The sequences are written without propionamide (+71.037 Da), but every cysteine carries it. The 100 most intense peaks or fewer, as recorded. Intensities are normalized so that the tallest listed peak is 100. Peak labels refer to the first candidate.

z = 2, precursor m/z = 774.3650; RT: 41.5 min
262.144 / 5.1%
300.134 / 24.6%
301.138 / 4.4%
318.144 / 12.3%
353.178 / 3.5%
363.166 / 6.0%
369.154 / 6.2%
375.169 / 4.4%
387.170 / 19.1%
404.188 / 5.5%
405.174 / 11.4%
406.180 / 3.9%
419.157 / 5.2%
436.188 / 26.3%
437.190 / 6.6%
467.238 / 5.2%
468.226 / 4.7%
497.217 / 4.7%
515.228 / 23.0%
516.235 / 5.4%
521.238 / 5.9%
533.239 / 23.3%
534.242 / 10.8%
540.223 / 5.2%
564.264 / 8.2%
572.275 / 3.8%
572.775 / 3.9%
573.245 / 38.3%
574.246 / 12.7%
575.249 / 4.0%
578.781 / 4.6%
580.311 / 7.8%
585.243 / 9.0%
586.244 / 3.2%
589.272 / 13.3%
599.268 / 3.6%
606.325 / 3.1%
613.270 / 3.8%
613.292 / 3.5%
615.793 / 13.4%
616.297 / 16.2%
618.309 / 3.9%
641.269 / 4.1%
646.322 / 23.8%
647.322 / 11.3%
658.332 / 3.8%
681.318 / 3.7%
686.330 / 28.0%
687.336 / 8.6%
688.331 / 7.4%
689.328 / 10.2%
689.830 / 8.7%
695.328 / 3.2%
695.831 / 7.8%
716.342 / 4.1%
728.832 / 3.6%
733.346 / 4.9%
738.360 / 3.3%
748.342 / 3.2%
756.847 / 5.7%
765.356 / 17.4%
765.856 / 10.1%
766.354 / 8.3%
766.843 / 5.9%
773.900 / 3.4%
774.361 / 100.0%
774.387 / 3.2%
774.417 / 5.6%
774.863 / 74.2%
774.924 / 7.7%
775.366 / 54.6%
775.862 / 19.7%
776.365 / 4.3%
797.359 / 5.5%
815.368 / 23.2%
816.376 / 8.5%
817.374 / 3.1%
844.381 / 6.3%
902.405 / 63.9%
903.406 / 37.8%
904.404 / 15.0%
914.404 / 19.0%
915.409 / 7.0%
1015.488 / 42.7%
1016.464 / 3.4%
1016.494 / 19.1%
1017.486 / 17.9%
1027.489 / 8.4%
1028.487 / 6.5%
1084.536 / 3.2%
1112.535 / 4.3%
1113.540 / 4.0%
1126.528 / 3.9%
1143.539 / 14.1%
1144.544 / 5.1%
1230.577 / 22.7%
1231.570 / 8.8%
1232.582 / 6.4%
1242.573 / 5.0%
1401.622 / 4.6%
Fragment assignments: nothing assigned
Candidate sequences: not identified
Observed mass: 1546.715 Da

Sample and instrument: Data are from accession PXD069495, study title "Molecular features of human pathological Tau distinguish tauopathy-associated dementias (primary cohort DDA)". The biological source of the sample is Homo sapiens. Conditions of this sample: material: cerebral cortex; clinical group: chronic traumatic encephalopathy; extract: sarkosyl-insoluble fraction. The enzyme used for digestion was trypsin. Spectra were acquired on timsTOF Pro.